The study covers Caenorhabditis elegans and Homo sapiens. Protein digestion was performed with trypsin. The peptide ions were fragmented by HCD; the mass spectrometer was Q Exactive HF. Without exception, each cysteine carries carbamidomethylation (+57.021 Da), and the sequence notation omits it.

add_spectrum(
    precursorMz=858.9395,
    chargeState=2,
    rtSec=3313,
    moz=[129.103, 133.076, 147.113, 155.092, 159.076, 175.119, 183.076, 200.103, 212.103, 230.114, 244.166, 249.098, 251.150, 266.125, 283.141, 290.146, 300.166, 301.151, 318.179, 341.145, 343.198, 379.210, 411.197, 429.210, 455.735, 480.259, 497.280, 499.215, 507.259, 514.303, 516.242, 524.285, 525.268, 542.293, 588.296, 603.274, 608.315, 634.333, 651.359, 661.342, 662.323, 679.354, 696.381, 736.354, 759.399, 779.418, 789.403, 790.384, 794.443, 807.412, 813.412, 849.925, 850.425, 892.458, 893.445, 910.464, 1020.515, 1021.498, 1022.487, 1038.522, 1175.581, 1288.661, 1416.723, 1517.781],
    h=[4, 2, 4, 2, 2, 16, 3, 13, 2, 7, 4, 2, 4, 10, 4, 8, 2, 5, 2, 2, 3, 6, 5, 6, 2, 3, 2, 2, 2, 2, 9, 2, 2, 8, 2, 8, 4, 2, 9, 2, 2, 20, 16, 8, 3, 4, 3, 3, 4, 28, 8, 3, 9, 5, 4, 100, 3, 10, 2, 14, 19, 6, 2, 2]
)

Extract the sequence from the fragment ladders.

Converting the precursor at m/z 858.9395 (2+) to neutral mass gives 1715.864 Da.

y ladder (C-terminus first), start = water + proton (19.018):
y1 175.119: +156.101 = R
y2 290.146: +115.027 = D
y4 516.242: +226.096 = a gap consistent with E + P
y5 603.274: +87.032 = S
y7 813.412: +210.138 = a gap consistent with L/I + P
y8 910.464: +97.052 = P
y9 1038.522: +128.058 = Q
y10 1175.581: +137.059 = H
y11 1288.661: +113.080 = L/I
y12 1416.723: +128.062 = Q
y13 1517.781: +101.058 = T
Whole peptide (MH+) minus the last y ion: 199.09 = a gap consistent with A + Q

b series, read from the N-terminus, beginning at a proton (1.007):
b2 200.103: +199.096 = a gap consistent with A + Q
b3 301.151: +101.048 = T
b4 429.210: +128.059 = Q
b5 542.293: +113.083 = L/I
b6 679.354: +137.061 = H
b7 807.412: +128.058 = Q

Result: {199.096}TQLHQP{210.138}S{226.096}DR, incomplete where a mass is shown. Read L as L or I.

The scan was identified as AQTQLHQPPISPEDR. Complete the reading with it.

199.096 = AQ (calculated 199.096)
210.138 = PI (calculated 210.137)
226.096 = PE (calculated 226.095)
Calculated mass 1715.859 Da; observed 1715.864 Da.

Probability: 99%
Labelled peaks:
910.46: y8
807.41: b7
679.35: b6
1175.58: y10
175.12: y1
1038.52: y9
200.10: b2
266.13: int(HQ)
1021.50: y9-NH3
651.36: a6
516.24: y4
850.43: prec-NH3 2+
603.27: y5
813.41: y7
290.15: y2
542.29: b5
230.11: int(QT)
379.21: int(QLH)
1288.66: y11
429.21: b4
411.20: b4-H2O
892.46: y8-H2O
301.15: b3
779.42: a7
893.45: y8-NH3
251.15: int(LH)
283.14: b3-H2O
1020.52: y9-H2O
183.08: b2-NH3
849.93: prec-H2O 2+
789.40: b7-H2O
790.38: b7-NH3
343.20: int(TQL)
480.26: int(TQLH)
524.29: b5-H2O
525.27: b5-NH3
1517.78: y13
661.34: b6-H2O
455.74: y8 2+
588.30: y10 2+
499.22: y4-NH3
212.10: int(QT-H2O)
662.32: b6-NH3
1416.72: y12